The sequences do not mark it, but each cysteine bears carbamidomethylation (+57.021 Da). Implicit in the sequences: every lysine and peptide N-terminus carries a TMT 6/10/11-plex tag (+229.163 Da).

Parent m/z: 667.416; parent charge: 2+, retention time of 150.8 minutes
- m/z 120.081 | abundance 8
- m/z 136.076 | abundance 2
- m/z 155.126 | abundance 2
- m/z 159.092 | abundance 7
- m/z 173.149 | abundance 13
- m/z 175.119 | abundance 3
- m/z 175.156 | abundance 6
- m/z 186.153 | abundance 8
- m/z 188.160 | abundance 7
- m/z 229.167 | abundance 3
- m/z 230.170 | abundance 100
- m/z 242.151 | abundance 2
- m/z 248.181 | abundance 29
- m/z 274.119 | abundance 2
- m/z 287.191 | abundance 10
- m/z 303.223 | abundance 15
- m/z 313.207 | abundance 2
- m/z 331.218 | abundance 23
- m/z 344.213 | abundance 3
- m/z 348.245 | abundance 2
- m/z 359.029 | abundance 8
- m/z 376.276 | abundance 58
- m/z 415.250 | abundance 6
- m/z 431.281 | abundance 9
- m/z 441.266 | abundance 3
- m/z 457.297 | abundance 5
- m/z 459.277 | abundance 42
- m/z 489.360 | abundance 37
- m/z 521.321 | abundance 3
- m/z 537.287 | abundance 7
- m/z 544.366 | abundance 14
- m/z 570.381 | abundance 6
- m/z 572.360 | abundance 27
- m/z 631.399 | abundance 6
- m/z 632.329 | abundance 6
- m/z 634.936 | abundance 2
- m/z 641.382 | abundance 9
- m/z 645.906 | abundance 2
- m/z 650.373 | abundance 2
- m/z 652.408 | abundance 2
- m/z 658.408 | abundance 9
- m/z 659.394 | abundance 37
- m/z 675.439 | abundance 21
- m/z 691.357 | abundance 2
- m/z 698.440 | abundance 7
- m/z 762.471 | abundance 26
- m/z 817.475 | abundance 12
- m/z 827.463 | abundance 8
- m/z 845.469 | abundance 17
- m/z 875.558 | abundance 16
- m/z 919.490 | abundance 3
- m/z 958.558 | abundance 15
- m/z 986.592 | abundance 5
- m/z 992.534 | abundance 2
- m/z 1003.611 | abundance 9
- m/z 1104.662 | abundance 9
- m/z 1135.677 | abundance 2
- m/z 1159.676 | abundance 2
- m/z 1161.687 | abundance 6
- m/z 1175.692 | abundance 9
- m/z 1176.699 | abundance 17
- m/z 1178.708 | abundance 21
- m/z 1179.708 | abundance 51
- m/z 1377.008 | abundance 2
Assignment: TQLSWLK
Assignment confidence: almost certain
Modifications: only the fixed ones | Theoretical neutral mass: 1332.8171 Da | Backbone bonds with an ion: 6 of 6 | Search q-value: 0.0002 | From protein: Tartrate-resistant acid phosphatase type 5 (ACP5, P13686) | Neutral mass: 1332.817 Da
Peak identities: 376.276 y1+, 489.360 y2+, 675.439 y3+, 762.471 y4+, 875.558 y5+, 1003.611 y6+, 331.218 b1+, 459.277 b2+, 572.360 b3+, 659.394 b4+, 845.469 b5+, 958.558 b6+, 986.592 y6-NH3+, 441.266 b2-H2O+, 641.382 b4-H2O+, 827.463 b5-H2O+, 303.223 a1+, 431.281 a2+, 544.366 a3+, 631.399 a4+, 817.475 a5+, 658.408 prec-H2O++, 242.151 int. QL, 274.119 int. SW, 159.092 Imm-W, 230.170 tag ion

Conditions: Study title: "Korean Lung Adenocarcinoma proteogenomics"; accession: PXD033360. The biological material was derived from Homo sapiens. Experimental condition: material: lung tissue; clinical group: never-smoker lung adenocarcinoma without EGFR or ALK alteration; extract: tryptic peptides, high-pH reversed-phase fraction, global proteome; fraction: 1. The protease used was trypsin. Fragmentation: HCD; instrument: Q Exactive.